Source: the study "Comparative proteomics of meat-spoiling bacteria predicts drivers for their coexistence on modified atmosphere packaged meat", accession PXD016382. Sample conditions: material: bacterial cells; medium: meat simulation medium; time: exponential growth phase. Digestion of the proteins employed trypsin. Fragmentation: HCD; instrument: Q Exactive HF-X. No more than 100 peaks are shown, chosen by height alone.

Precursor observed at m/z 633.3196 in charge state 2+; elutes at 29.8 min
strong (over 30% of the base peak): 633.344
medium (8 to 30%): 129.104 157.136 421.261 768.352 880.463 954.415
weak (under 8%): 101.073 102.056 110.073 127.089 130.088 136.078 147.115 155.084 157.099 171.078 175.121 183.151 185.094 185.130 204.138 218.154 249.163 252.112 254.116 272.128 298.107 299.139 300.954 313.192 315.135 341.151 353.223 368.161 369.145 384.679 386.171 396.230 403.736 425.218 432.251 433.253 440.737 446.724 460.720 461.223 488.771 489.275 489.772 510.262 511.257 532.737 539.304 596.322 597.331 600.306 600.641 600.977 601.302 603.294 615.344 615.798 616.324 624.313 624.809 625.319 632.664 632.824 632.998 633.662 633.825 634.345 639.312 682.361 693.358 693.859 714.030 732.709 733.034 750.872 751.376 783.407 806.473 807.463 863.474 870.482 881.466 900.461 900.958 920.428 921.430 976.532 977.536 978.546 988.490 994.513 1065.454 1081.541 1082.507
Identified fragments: 136.078 -> Y immonium, 157.099 -> a(2), 175.121 -> y(1), 185.094 -> b(2), 254.116 -> b(3)-H2O, 272.128 -> b(3), 299.139 -> PSN internal, 368.161 -> b(4)-H2O, 369.145 -> b(4)-NH3, 386.171 -> b(4), 425.218 -> y(3), 440.737 -> y(8)^2, 624.313 -> p-H2O^2, 624.809 -> p-NH3^2, 682.361 -> y(6), 783.407 -> y(7), 880.463 -> y(8), 881.466 -> y(8) iso1, 994.513 -> y(9), 1081.541 -> y(10)
Possible peptides:
* SPSNPTGTVYSR (prob. 0.99)
Mods: none
Chemical formula: C53H84N16O20
Cleavages seen: 7 of 11
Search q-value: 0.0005
Source protein: Aminotransferase (aspB, A0A1D2K806)
Location: 173-184
Organism: Brochothrix thermosphacta
Termini: one end was not made by the enzyme
Order not fixed by the main ion series: S1-P2, G7-V9, Y10-S11